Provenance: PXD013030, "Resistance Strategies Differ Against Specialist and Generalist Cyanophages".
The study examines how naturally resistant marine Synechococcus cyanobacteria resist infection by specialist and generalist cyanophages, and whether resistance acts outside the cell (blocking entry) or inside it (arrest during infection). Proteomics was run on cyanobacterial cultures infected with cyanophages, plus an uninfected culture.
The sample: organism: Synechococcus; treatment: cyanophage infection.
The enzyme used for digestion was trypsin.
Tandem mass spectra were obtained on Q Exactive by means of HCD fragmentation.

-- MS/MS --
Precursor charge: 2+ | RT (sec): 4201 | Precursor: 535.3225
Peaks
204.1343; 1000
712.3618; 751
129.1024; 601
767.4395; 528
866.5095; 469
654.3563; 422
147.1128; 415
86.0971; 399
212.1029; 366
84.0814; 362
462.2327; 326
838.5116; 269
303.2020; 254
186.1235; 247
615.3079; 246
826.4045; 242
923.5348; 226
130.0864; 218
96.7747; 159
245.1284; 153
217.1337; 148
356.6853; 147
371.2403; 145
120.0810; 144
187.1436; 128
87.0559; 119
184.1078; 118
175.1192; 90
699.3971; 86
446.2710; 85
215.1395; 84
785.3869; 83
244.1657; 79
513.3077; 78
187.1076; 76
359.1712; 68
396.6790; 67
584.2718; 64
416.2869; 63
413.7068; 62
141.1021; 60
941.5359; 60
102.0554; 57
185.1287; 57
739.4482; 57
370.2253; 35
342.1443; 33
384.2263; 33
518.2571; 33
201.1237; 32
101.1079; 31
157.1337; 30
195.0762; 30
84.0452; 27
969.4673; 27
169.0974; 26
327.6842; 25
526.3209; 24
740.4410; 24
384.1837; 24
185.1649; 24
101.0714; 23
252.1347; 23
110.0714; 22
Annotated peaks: {"y2": 204.1343, "y1-H2O": 129.1024, "b7": 767.4395, "b8": 866.5095, "b6": 654.3563, "y1": 147.1128, "imm. L/I": 86.0971, "imm. K-NH3": 84.0814, "a8": 838.5116, "y3": 303.2020, "y2-H2O": 186.1235, "b9": 923.5348, "y1-NH3": 130.0864, "y2-NH3": 187.1076, "y4": 416.2869, "internal PA-CO": 141.1021, "imm. E": 102.0554, "a7": 739.4482, "b7++": 384.2263, "b2": 201.1237, "imm. K": 101.1079, "imm. E-H2O": 84.0452, "internal PA": 169.0974, "b6++": 327.6842, "p-H2O++": 526.3209, "a7 iso1": 740.4410}
First choice: TVRPAEIVGK
Probability: 99%
Mods: none
Elemental formula: C47H84N14O14
Calculated mass: 1068.6291 Da
Bonds covered: 5 of 9
Residues whose order the peaks leave open: T1-V2, R3-E6